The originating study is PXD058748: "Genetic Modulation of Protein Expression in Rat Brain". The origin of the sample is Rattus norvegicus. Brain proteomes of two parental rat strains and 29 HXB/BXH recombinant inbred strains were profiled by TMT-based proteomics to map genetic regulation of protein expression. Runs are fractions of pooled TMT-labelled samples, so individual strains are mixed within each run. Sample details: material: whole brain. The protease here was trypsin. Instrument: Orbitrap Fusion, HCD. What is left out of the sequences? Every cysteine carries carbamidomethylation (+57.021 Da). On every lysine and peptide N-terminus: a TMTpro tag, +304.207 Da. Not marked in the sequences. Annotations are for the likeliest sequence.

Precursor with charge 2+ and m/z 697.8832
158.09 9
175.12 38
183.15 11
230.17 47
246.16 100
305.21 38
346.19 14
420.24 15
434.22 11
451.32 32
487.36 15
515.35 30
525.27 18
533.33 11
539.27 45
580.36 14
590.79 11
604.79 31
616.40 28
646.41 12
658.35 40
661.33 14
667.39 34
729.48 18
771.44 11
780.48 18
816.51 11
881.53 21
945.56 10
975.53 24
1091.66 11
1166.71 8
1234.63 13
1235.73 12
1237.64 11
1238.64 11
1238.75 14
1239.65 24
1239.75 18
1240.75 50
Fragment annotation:
- y1, 175.12
- y3, 434.22
- y8, 975.53
- b1, 420.24
- b2, 533.33
- b3, 646.41
- y1-NH3, 158.09
- cleaved tag, 305.21
Top hit: DLIVSEMQR (very likely)
Calculated mass: 1393.7560 Da
Mass error: -3.0 ppm
Explained intensity: 18%
Bond coverage: 5 of 8
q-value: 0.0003
From protein: Rho guanine nucleotide exchange factor 11 (Arhgef11, Q9ES67)
Location: 881-889
Protein's organism: Rattus norvegicus
Order taken from the database: V4-E6, M7-Q8